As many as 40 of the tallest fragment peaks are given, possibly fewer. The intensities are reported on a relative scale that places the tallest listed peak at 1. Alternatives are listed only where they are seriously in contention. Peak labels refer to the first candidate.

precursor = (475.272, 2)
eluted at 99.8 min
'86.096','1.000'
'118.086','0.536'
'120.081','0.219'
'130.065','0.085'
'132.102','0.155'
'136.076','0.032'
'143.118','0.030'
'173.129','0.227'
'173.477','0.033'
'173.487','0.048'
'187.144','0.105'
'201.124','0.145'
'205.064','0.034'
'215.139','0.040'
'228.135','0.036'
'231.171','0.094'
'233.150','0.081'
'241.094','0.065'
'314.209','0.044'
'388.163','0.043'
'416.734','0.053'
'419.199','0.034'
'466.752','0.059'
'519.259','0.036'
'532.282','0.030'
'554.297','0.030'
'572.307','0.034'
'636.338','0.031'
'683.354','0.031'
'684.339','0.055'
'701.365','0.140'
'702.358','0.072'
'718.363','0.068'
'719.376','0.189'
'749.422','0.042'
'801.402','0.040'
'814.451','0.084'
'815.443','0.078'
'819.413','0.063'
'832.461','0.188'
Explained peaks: 86.096: imm L/I | 118.086: y1 | 120.081: imm F | 173.129: a2 | 201.124: b2 | 228.135: int IN | 231.171: y2 | 314.209: b3 | 554.297: b6-18 | 572.307: b6 | 636.338: y6 | 701.365: b7-18 | 719.376: b7 | 749.422: y7 | 814.451: b8-18 | 832.461: b8
Best candidate: SLINGSFLV, 0.99
Modifications: none; Molecular formula: C44H72N10O13; Calculated monoisotopic mass: 948.5280 Da; Intensity explained: 69%; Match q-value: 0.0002; Source protein: Tyrosine-protein kinase ABL2 (ABL2, P42684); Measured neutral mass: 948.529 Da

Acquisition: The sample is from Homo sapiens. Sample details: run type: fraction series; strain: SK-N-MC expressing HLA-A*02:01; material: cells; health: Ewing sarcoma; treatment: interferon gamma; dose: 100 IU/mL; time: 24 h; extract: HLA class I peptides (bb7.2 immunoprecipitation); fraction: 3. No protease was used to prepare these peptides. Acquisition: HCD on Orbitrap Fusion.